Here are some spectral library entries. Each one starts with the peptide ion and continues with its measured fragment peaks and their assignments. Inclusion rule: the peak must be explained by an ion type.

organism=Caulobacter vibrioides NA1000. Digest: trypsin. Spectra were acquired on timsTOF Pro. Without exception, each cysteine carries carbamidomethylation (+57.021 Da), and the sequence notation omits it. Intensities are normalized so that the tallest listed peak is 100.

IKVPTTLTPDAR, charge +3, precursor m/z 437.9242
  229.623|13.6 = y4^2+
  246.154|43.4 = y2
  314.131|8.1 = int(TPD)
  341.256|10.6 = b3
  344.152|12.4 = y3-NH3
  361.178|34.0 = y3
  458.233|100.0 = y4
  559.279|40.9 = y5
  622.376|20.7 = b6-H2O
  672.372|12.9 = y6
  753.472|9.3 = b7
Confidence: 0.99

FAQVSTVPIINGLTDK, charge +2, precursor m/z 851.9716
  347.171|79.3 = b3
  363.188|14.8 = y3
  418.245|24.1 = a4
  446.239|50.4 = b4
  505.275|6.9 = a5
  515.280|8.0 = y5-H2O
  516.260|4.9 = y5-NH3
  533.271|30.5 = b5
  616.310|25.6 = b6-H2O
  634.319|19.7 = b6
  647.333|24.8 = y6
  705.388|6.3 = a7
  715.378|50.1 = b7-H2O
  733.385|26.2 = b7
  733.913|8.2 = y14-H2O^2+
  742.920|7.8 = y14^2+
  760.419|27.7 = y7
  843.461|6.1 = precursor-NH3^2+
  970.553|100.0 = y9
  1069.624|29.9 = y10
  1170.676|39.9 = y11
  1257.707|76.7 = y12
  1356.772|32.4 = y13
Confidence: 0.99